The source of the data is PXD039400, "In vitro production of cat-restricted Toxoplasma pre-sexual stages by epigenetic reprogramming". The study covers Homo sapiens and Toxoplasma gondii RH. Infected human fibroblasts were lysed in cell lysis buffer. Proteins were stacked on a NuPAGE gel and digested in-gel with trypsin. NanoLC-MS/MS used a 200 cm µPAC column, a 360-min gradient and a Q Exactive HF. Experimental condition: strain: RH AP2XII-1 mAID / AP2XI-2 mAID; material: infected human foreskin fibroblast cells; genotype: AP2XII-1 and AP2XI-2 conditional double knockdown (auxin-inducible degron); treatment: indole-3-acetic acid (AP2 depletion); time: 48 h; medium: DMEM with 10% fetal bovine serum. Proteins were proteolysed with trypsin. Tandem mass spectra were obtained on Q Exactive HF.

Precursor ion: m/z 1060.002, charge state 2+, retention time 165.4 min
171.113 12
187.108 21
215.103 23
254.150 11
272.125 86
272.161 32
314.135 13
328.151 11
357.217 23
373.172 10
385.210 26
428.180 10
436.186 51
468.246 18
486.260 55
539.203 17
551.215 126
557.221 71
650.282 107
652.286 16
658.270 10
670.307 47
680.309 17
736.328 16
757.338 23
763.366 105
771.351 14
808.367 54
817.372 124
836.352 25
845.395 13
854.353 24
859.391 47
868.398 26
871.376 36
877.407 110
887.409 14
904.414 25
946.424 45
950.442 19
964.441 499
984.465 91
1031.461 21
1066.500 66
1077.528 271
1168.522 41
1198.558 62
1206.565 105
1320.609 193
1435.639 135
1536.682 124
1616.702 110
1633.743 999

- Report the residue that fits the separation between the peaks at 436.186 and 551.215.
  That is a gap of 115.029, so it matches aspartate (D) (residue mass 115.027).

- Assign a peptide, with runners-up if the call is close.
  DVGLTPTDNEISNLVDC[Carbamidomethyl]EK
How sure: firm, 99%

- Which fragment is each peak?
  171.113 -> internal GL; 187.108 -> a2+; 215.103 -> b2+; 254.150 -> internal GLT-H2O; 272.125 -> b3+; 272.161 -> internal GLT; 314.135 -> internal PTD; 385.210 -> b4+; 428.180 -> internal PTDN; 436.186 -> y3+; 468.246 -> b5-H2O+; 486.260 -> b5+; 551.215 -> y4+; 557.221 -> internal PTDNE; 650.282 -> y5+; 670.307 -> internal PTDNEI; 763.366 -> y6+; 808.367 -> y14-H2O++; 817.372 -> y14++; 859.391 -> y7-H2O+; 877.407 -> y7+; 946.424 -> y8-H2O+; 964.441 -> y8+; 1077.528 -> y9+; 1206.565 -> y10+; 1320.609 -> y11+; 1435.639 -> y12+; 1536.682 -> y13+; 1616.702 -> y14-NH3+; 1633.743 -> y14+